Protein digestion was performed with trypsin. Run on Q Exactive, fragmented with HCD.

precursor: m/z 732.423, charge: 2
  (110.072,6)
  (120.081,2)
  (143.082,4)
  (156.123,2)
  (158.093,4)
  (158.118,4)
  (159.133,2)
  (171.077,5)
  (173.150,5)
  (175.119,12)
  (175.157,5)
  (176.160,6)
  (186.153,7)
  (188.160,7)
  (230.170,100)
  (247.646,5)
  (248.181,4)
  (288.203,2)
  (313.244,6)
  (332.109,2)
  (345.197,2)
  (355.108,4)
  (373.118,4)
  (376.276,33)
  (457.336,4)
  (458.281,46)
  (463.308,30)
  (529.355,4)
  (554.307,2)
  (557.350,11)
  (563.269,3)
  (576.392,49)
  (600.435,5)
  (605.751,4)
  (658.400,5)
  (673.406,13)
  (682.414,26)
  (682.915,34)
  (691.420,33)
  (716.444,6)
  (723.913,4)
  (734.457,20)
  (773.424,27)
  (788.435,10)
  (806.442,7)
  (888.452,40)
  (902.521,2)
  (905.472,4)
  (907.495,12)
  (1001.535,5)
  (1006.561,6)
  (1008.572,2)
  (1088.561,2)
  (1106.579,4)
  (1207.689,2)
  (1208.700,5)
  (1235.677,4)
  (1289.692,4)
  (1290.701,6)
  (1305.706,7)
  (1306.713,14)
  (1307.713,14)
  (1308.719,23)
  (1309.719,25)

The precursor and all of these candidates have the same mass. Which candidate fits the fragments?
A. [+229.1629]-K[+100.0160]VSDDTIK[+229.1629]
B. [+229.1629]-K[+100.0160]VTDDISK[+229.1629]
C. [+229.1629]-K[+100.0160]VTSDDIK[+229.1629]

Candidate B. A count of matched b and y ions gives 6 for A, 14 for B and 8 for C.

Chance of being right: 0.90
Ion assignments: whole tag (230.170), y3 (576.392), b1 (458.281), b5 (888.452), y4 (691.420), y1 (376.276), y2 (463.308), b4 (773.424), y4-H2O (673.406), y6 (907.495), b2 (557.350), y5-H2O (788.435), y5 (806.442), y7 (1006.561), b6 (1001.535), b3 (658.400), a2 (529.355), p-NH3²⁺ (723.913), TDD internal (332.109), b7 (1088.561)